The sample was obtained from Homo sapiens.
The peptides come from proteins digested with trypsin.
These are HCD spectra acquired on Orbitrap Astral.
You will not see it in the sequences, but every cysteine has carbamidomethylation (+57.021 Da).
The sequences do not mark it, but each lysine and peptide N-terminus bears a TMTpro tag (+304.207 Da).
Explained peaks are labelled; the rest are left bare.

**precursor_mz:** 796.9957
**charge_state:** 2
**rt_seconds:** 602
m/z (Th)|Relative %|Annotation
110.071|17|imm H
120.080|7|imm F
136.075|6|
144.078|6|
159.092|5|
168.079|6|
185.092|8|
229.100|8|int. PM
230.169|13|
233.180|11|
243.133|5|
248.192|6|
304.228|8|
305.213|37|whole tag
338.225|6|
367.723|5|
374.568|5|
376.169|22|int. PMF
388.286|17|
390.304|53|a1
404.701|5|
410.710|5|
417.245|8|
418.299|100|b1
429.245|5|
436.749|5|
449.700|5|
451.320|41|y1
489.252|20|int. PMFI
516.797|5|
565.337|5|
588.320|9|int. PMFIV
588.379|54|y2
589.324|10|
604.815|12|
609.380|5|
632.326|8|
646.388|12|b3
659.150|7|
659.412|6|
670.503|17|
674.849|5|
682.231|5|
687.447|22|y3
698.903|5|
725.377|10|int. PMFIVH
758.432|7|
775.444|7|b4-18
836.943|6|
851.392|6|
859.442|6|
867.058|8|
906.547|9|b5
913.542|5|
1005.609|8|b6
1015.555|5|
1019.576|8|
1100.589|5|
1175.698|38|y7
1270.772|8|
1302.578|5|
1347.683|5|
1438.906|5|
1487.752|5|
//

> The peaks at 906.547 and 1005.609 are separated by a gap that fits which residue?
Delta = 99.062; match: valine (V) (residue mass 99.068).

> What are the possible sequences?
IPMFIVHK [98%]

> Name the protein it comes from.
Prolyl endopeptidase (PREP, P48147), residues 450 to 457.

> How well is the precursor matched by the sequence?
The expected m/z is 796.9957, making the error -0.1 ppm.

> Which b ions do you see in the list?
b1, b3, b5 and b6.

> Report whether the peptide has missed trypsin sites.
No missed sites.